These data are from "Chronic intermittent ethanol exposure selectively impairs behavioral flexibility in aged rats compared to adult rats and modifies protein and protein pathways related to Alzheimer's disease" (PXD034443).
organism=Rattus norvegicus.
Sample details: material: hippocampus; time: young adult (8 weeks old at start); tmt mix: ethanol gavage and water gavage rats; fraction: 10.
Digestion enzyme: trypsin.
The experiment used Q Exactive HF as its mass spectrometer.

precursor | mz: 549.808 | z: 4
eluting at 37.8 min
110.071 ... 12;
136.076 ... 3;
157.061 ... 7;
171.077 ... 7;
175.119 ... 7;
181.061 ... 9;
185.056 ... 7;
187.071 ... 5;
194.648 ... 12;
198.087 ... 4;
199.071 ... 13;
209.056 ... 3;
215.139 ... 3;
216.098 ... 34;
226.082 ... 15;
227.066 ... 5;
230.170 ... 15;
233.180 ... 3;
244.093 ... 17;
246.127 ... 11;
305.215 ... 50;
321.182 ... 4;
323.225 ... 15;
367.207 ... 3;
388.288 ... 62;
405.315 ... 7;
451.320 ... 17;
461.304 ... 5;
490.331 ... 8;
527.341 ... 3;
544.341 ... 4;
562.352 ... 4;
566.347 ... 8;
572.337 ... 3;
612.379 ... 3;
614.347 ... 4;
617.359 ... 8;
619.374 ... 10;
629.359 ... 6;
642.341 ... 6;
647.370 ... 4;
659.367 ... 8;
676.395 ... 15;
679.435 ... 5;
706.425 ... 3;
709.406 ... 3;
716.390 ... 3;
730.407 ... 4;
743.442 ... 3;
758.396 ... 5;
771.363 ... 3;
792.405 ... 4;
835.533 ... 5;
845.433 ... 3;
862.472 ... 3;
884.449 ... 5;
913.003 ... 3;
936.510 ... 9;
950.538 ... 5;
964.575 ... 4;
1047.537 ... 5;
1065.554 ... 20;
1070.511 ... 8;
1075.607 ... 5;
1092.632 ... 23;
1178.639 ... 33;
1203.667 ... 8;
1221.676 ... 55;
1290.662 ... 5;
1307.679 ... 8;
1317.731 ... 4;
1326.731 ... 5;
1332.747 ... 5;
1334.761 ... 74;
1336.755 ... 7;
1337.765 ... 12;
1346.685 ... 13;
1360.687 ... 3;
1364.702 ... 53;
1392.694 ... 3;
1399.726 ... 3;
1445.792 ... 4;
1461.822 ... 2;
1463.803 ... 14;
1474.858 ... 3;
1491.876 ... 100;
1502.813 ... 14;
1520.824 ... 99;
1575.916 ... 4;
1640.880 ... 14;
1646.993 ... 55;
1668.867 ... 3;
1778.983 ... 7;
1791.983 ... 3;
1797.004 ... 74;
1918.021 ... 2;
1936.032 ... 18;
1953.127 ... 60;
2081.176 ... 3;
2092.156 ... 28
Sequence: NEK(tmtpro)GEIEQERIDK(tmtpro) 0.70 or NEK(tmtpro)GEIEQERLDK(tmtpro) 0.25
Peak annotations (first sequence):
| m/z | ion |
|---|---|
| 216.098 | a2 |
| 226.082 | b2-18 |
| 227.066 | b2-17 |
| 244.093 | b2 |
| 305.215 | tag ion |
| 451.320 | y1 |
| 566.347 | y2 |
| 619.374 | internal EK(tmtpro)G |
| 659.367 | b3-17 |
| 676.395 | b3 |
| 679.435 | y3 |
| 716.390 | b4-17 |
| 835.533 | y4 |
| 845.433 | b5-17 |
| 964.575 | y5 |
| 1075.607 | y6-17 |
| 1092.632 | y6 |
| 1203.667 | y7-18 |
| 1221.676 | y7 |
| 1317.731 | y8-17 |
| 1334.761 | y8 |
| 1445.792 | y9-18 |
| 1463.803 | y9 |
| 1502.813 | y10-18 |
| 1520.824 | y10 |
| 1953.127 | y11 |